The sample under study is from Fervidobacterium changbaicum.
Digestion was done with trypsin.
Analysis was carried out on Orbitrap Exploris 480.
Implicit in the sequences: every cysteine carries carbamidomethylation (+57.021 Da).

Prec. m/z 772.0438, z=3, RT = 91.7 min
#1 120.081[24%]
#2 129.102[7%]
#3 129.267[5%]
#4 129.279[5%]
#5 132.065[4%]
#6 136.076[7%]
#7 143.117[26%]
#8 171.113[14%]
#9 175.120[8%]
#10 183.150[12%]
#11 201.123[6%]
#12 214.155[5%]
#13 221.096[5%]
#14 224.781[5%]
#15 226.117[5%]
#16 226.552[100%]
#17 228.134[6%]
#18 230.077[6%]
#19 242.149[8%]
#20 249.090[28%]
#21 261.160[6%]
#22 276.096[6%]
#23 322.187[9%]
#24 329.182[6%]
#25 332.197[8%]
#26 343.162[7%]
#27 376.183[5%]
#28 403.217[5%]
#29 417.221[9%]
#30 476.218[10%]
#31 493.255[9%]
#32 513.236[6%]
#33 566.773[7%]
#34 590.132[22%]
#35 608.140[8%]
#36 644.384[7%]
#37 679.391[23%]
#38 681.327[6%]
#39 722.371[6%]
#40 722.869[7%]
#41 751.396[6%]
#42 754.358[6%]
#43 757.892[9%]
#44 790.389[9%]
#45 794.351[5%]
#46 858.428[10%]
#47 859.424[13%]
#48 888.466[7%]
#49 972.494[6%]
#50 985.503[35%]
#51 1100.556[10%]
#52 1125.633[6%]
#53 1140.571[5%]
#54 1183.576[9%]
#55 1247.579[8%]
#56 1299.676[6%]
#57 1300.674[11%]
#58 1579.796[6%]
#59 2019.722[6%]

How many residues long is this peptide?
20 residues long.

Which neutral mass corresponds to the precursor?
Applying (m/z − 1.00728) × 3 yields 2313.110 Da.

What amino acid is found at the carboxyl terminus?
That is arginine (R).

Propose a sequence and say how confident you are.
M[+15.9949]TNLFLAFIDM[+15.9949]PEDVKGNAR (near certain)

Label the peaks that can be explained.
  120.081 immonium F
  175.120 y1
  221.096 a2
  249.090 b2
  329.182 internal TNL
  332.197 internal FLA
  417.221 y4
  476.218 b4
  493.255 y9++
  566.773 y10++
  644.384 y6
  754.358 y13++
  790.389 b7-NH3
  888.466 y8
  985.503 y9
  1183.576 y11-CH4SO
  1247.579 y11